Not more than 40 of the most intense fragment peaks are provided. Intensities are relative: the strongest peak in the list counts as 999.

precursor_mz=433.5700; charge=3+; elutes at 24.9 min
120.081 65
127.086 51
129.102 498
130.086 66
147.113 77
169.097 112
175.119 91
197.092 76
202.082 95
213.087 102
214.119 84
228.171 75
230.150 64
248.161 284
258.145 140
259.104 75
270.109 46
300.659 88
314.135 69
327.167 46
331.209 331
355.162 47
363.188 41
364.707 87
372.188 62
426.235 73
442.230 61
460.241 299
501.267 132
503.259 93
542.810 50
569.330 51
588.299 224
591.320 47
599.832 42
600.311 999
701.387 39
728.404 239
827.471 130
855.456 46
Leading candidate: TDKVGPIGAPDTK
Match confidence: 0.99
Next best: none close
PTMs: none
Monoisotopic mass: 1297.6878 Da
Error: +0.3 ppm
Matched intensity: 38%
Backbone bonds with an ion: 8 of 12
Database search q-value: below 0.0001
Order not shown by the fragments: T1-V4, G8-A9
Assignments: 147.113: y1, 248.161: y2, 363.188: y3, 460.241: y4, 588.299: y6, 701.387: y7, 855.456: y9, 501.267: b5, 129.102: y1-H2O, 130.086: y1-NH3, 230.150: y2-H2O, 442.230: y4-H2O, 327.167: b3-H2O, 426.235: b4-H2O, 314.135: PDT internal
Probably mixed in: VNSGLVKPGDVGR [z=3] - 175.119: y1, 214.119: b2, 331.209: y3, 503.259: y5, 600.311: y6, 728.404: y7, 827.471: y8

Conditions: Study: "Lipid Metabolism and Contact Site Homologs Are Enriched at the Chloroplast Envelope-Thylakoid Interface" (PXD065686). Organism: Lathyrus oleraceus. Recorded for this sample: material: chloroplast membrane fraction; extract: sucrose gradient membrane fraction, in-gel tryptic digest. Proteins were proteolysed with trypsin. Which instrument? Orbitrap Eclipse.